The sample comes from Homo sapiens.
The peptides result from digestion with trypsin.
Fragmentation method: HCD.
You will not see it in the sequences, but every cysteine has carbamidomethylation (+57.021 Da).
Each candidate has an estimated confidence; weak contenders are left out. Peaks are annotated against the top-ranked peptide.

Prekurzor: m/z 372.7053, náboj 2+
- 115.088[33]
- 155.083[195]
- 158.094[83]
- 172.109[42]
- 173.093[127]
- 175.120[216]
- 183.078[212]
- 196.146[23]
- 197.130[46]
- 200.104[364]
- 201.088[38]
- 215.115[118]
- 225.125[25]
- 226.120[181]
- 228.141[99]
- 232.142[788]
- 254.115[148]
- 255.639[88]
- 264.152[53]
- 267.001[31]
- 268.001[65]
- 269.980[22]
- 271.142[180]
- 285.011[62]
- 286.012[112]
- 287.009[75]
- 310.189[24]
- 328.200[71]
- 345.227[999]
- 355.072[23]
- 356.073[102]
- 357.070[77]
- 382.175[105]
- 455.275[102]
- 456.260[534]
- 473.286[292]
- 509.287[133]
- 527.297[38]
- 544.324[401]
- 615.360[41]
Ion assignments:
158.094	y(1)-NH3
172.109	int. AQ-CO
173.093	a(2)
175.120	y(1)
183.078	b(2)-H2O
200.104	int. AQ
201.088	b(2)
215.115	y(2)-NH3
232.142	y(2)
254.115	b(3)-H2O
264.152	y(5)-NH3(2+)
271.142	int. AAQ
328.200	y(3)-NH3
345.227	y(3)
382.175	b(4)-H2O
455.275	y(4)-H2O
456.260	y(4)-NH3
473.286	y(4)
527.297	y(5)-NH3
544.324	y(5)
615.360	y(6)
Putative peptide: EAAQLGR
Match confidence: 99%
Alternative assignments: none
Monoisotopic mass: 743.3926 Da; Precursor mass error: +4.6 ppm; Intensity explained: 78%; Bond coverage: 6 of 6; Protein match: Thioredoxin reductase 2, mitochondrial (TXNRD2, Q9NNW7); Location: 57-63